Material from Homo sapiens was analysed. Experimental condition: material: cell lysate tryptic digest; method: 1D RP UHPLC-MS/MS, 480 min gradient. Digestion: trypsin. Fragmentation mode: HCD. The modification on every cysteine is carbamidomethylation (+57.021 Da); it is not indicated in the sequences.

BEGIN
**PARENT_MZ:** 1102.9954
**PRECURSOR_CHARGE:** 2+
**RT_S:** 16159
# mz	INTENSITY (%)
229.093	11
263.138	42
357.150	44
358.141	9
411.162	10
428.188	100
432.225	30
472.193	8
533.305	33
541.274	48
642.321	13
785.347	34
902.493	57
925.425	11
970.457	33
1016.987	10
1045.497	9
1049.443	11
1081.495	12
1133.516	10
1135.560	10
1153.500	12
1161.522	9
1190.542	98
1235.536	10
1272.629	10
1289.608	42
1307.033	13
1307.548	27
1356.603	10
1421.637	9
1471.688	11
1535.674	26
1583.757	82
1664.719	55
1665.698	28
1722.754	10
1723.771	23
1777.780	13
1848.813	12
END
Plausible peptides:
1) [Carbamyl]-NAQAIEDMVGYAQETQHEK	firm, 99%
Monoisotopic mass: 2203.9804 Da
Error: -1.9 ppm
Cleavages seen: 12 of 18
Protein's organism: Homo sapiens
Residues whose order the peaks leave open: N1-A2, A12-E14, Q16-K19
Explained peaks: 428.188 b4, 1190.542 y10, 1664.719 b15, 541.274 b5, 357.150 b3, 1289.608 y11, 785.347 b7, 970.457 y8, 1535.674 y13, 1777.780 y15, 642.321 y5, 229.093 b2, 1133.516 y9, 411.162 b4-17, 1235.536 b11